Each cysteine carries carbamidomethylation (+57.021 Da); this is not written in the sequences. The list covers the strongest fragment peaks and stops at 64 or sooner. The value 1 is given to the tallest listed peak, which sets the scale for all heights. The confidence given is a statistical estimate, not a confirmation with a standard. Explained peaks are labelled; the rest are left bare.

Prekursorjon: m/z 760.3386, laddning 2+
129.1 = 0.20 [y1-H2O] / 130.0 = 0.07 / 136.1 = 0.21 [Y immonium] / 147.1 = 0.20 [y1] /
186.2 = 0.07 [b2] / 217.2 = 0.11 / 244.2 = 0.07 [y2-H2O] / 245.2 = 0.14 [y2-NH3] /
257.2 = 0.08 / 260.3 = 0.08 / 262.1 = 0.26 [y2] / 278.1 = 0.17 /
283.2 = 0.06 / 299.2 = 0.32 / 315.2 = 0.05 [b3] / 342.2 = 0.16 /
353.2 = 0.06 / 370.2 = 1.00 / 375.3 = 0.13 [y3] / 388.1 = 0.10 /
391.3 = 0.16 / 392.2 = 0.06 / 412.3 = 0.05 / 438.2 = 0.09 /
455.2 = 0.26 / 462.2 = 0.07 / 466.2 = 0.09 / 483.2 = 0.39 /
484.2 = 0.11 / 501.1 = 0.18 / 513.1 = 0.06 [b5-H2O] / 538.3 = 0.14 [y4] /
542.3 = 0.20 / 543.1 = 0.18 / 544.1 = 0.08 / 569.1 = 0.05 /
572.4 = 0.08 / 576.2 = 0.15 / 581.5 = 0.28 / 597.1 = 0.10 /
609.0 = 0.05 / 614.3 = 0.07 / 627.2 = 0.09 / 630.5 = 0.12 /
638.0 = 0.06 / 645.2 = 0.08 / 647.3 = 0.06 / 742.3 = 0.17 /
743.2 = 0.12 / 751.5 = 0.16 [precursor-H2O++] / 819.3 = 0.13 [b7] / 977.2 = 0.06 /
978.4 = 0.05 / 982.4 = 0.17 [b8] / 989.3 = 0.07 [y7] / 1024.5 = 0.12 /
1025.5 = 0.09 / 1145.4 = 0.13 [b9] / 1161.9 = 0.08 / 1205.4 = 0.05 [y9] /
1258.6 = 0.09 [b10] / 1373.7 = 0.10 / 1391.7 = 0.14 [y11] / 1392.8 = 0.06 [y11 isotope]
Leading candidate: KGESECQYYIDK - 99%
Modifications: only the fixed ones; Molecular formula: C65H98N16O24S; Theoretical neutral mass: 1518.6661 Da; Error: -2.2 ppm; Matched intensity: 29%; Protein: Neuroepithelial cell-transforming gene 1 protein (NET1, Q7Z628); Position in protein: 357-368; Species: Homo sapiens; Precursor neutral mass: 1518.663 Da

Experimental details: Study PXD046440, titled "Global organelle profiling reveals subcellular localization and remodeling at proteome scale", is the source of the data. The study covers Homo sapiens and Human coronavirus OC43. The study maps the subcellular location of human proteins by immuno-capture of organelles and subcellular structures from HEK293 cells carrying CRISPR-introduced endogenous tags, followed by mass spectrometry. It also profiles how protein localization changes after infection with coronavirus OC43. A centrifugation-based nuclear/organelle/cytosol fractionation complements the immunoprecipitations. Conditions of this sample: strain: HEK293; material: cells. The proteins had been digested by trypsin. Note that the data were acquired on Orbitrap Fusion Lumos with HCD fragmentation. The fragment scans are low resolution (about ±0.5 m/z).